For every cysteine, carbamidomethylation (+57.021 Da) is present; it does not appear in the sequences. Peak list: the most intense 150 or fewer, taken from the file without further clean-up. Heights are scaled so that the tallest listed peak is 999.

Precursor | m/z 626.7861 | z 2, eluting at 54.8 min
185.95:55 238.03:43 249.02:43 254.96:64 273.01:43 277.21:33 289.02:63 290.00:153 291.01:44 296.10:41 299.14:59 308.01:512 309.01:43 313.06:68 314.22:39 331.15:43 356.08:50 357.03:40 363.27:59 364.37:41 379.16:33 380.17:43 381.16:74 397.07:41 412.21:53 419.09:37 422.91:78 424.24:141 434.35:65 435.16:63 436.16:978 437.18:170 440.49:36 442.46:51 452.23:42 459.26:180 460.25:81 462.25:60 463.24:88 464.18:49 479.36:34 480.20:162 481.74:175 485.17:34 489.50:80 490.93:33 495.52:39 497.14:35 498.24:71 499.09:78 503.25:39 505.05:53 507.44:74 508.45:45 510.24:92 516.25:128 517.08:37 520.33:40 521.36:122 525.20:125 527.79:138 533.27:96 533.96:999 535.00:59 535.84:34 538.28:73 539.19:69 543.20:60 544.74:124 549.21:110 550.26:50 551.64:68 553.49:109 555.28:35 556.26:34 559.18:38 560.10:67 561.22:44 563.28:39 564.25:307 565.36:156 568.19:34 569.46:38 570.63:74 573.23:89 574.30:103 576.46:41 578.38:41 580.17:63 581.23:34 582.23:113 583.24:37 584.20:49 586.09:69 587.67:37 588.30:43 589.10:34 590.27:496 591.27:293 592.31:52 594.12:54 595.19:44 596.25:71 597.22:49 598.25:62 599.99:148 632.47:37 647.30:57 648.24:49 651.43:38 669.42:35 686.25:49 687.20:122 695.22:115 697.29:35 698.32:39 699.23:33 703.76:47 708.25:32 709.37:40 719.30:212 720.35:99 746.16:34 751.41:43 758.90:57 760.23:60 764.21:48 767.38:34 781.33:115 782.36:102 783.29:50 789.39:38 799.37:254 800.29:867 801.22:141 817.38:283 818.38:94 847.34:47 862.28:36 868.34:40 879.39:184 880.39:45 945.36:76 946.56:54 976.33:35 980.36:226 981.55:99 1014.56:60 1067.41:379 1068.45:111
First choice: NASTCIGIKCE (near certain, 98%)
PTMs: only the fixed ones | Molecular formula: C49H85N15O19S2 | Theoretical neutral mass: 1251.5588 Da | Mass error: -0.9 ppm | Intensity explained: 43% | Bonds covered: 8 of 10 | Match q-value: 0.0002 | Protein match: Probable proteasome subunit alpha type-7 (pre10, O59770) | Location: 32-42 | Species: Schizosaccharomyces pombe | Neutral mass: 1251.558 Da | Residues whose order the peaks leave open: N1-A2, C10-E11
Fragment ions:
308.01,y(2)+
436.16,y(3)+
549.21,y(4)+
719.30,y(6)+
879.39,y(7)+
980.36,y(8)+
1067.41,y(9)+
185.95,b(2)+
273.01,b(3)+
647.30,b(6)+
817.38,b(8)+
945.36,b(9)+
290.00,y(2)-H2O+
419.09,y(3)-NH3+
862.28,y(7)-NH3+
356.08,b(4)-H2O+
686.25,b(7)-H2O+
687.20,b(7)-NH3+
799.37,b(8)-H2O+
800.29,b(8)-NH3+
533.96,y(9)++ or b(5)+
437.18,y(3)+ 13C
550.26,y(4)+ 13C
720.35,y(6)+ 13C
801.22,b(8)-NH3+ 13C
818.38,b(8)+ 13C
880.39,y(7)+ 13C
981.55,y(8)+ 13C
1068.45,y(9)+ 13C

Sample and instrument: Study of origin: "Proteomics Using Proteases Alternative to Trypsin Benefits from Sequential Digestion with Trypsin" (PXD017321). Biological source: Schizosaccharomyces pombe OY26. The sample: strain: oy26; material: whole cell lysate; extract: in-gel digest with GluC. Proteins were digested with Glu-C. Instrument: LTQ Orbitrap Elite (fragmentation by CID). Low-resolution MS/MS; allow 0.5 m/z on fragment masses.